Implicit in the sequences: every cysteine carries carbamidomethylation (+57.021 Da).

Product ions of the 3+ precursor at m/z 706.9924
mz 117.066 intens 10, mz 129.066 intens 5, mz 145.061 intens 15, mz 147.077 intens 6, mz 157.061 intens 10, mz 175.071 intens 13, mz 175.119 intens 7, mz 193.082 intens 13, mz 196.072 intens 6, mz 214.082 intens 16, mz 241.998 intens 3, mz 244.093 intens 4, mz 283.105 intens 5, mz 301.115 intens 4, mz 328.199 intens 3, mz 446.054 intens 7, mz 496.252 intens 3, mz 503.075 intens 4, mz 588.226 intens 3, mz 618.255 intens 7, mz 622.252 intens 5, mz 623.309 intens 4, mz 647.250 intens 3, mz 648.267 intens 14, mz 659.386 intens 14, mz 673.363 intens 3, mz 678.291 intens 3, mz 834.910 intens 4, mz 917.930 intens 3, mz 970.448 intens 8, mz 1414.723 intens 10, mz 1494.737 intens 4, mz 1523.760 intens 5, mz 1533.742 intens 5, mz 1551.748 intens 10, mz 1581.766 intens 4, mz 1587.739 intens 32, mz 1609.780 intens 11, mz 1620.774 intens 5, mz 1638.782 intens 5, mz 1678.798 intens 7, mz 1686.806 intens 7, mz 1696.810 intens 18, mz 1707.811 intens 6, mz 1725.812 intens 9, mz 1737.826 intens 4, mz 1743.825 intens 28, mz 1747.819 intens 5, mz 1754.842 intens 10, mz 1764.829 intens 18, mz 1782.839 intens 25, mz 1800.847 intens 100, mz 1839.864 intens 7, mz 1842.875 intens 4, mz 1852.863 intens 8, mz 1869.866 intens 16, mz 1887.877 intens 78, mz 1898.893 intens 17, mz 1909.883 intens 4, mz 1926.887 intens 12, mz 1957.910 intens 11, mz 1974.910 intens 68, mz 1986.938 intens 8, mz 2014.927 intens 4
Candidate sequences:
- GSSSSYGQHGSGSRQSLGHSR (confidence 40%)
Neutral mass: 2117.955 Da
Matched peaks:
| m/z | ion |
|---|---|
| 1800.847 | y17 |
| 1887.877 | y18 |
| 1974.910 | y19 |
| 1782.839 | y17-H2O |
| 214.082 | b3-H2O |
| 1869.866 | y18-H2O |
| 145.061 | b2 |
| 175.071 | int(SS) |
| 157.061 | int(SS-H2O) |
| 117.066 | a2 |
| 175.119 | y1 |
| 147.077 | int(SS-CO) |
| 301.115 | b4-H2O |

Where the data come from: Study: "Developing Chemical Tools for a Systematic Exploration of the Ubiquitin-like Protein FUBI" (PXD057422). Source organism: Homo sapiens. Digested with trypsin. What were the spectra measured on? Orbitrap Exploris 480. Multiply charged fragments may be listed at their singly charged m/z, since the data were charge-deconvoluted.